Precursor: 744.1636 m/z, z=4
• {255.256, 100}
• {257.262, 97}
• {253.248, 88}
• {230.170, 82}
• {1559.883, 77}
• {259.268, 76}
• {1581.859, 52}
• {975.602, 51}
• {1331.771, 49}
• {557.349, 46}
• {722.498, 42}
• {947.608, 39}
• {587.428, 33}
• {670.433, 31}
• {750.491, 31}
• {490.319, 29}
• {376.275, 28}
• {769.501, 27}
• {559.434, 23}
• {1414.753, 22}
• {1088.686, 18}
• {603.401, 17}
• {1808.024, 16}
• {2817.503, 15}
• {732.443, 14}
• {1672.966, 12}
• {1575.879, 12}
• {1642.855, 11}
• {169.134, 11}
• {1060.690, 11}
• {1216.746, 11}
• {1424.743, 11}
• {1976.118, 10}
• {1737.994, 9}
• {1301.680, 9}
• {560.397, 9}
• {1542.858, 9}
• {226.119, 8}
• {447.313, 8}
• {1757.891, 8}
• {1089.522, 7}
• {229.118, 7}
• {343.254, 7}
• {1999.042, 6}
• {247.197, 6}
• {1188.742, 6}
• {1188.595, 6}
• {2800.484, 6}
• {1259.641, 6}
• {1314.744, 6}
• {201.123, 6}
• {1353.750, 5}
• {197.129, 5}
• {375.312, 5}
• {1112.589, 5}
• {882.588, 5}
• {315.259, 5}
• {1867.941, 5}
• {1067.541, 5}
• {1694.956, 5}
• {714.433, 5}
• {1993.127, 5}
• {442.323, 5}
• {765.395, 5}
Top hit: (+229.16)-K(+229.16)YPQLQDLDILVSC(+45.99)VEINK(+229.16) + a sodium ion in place of a proton (+21.982 Da) (site open), probability 0.40; alternatively something unlisted, probability 0.60
Peak annotations:
• {255.256, 100} (?)
• {257.262, 97} (?)
• {253.248, 88} (?)
• {230.170, 82} (tag ion)
• {1559.883, 77} (b9)
• {259.268, 76} (?)
• {1581.859, 52} (?)
• {975.602, 51} (b4)
• {1331.771, 49} (b7)
• {557.349, 46} (?)
• {722.498, 42} (a2)
• {947.608, 39} (a4)
• {587.428, 33} (b1)
• {670.433, 31} (?)
• {750.491, 31} (b2)
• {490.319, 29} (y2)
• {376.275, 28} (y1)
• {769.501, 27} (?)
• {559.434, 23} (a1)
• {1414.753, 22} (y10)
• {1088.686, 18} (b5)
• {603.401, 17} (y3)
• {1808.024, 16} (?)
• {2817.503, 15} (?)
• {732.443, 14} (?)
• {1672.966, 12} (b10)
• {1575.879, 12} (?)
• {1642.855, 11} (?)
• {169.134, 11} (?)
• {1060.690, 11} (a5)
• {1216.746, 11} (b6)
• {1424.743, 11} (?)
• {1976.118, 10} (?)
• {1737.994, 9} (?)
• {1301.680, 9} (y9)
• {560.397, 9} (?)
• {1542.858, 9} (b9-NH3)
• {226.119, 8} (?)
• {447.313, 8} (?)
• {1757.891, 8} (y13)
• {1089.522, 7} (y7)
• {229.118, 7} (?)
• {343.254, 7} (?)
• {1999.042, 6} (y15)
• {247.197, 6} (?)
• {1188.742, 6} (a6)
• {1188.595, 6} (y8)
• {2800.484, 6} (?)
• {1259.641, 6} (?)
• {1314.744, 6} (b7-NH3)
• {201.123, 6} (?)
• {1353.750, 5} (?)
• {197.129, 5} (?)
• {375.312, 5} (?)
• {1112.589, 5} (y17++)
• {882.588, 5} (?)
• {315.259, 5} (?)
• {1867.941, 5} (y14-H2O)
• {1067.541, 5} (?)
• {1694.956, 5} (?)
• {714.433, 5} (?)
• {1993.127, 5} (?)
• {442.323, 5} (?)
• {765.395, 5} (y11++)

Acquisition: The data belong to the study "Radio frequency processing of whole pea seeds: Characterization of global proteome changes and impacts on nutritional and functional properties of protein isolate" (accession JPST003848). The sample under study is from Lathyrus oleraceus subsp. oleraceus. Recorded for this sample: material: seed protein isolate. Proteolysis was carried out with trypsin. Which instrument? Q Exactive.